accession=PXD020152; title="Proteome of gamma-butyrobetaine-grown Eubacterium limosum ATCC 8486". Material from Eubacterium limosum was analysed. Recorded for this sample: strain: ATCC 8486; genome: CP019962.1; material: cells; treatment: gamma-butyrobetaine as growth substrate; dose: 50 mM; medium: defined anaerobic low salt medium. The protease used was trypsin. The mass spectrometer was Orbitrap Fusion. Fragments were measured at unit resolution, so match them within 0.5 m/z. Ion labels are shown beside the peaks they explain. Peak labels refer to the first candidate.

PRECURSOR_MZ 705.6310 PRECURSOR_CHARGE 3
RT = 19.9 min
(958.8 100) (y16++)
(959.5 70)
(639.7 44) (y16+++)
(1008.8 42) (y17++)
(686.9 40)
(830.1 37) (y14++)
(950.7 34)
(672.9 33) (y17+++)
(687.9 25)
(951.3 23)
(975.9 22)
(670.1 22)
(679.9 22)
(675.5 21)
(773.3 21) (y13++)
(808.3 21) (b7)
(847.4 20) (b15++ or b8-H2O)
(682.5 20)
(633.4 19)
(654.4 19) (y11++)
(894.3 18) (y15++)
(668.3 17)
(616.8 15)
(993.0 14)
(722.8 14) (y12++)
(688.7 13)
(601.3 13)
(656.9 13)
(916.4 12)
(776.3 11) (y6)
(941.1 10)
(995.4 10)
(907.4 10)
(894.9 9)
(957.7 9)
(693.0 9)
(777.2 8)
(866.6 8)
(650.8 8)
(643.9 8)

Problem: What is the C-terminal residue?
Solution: Glutamate (E).

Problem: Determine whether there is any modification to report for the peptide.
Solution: Yes. On the peptide: carbamidomethylation on C11 and carbamidomethylation on C13.

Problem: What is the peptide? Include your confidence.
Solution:
1. VVEELTHGEGC[Carbamidomethyl]QC[Carbamidomethyl]GHHHE | secure

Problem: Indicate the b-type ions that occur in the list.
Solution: b7.

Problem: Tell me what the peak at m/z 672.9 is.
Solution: m/z 672.9 represents y17+++, namely the last 17 residues (VEELTHGEGCQCGHHHE), charge 3+.

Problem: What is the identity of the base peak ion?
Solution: For m/z 958.8, the assignment is y16++: the last 16 residues (EELTHGEGCQCGHHHE), charge 2+.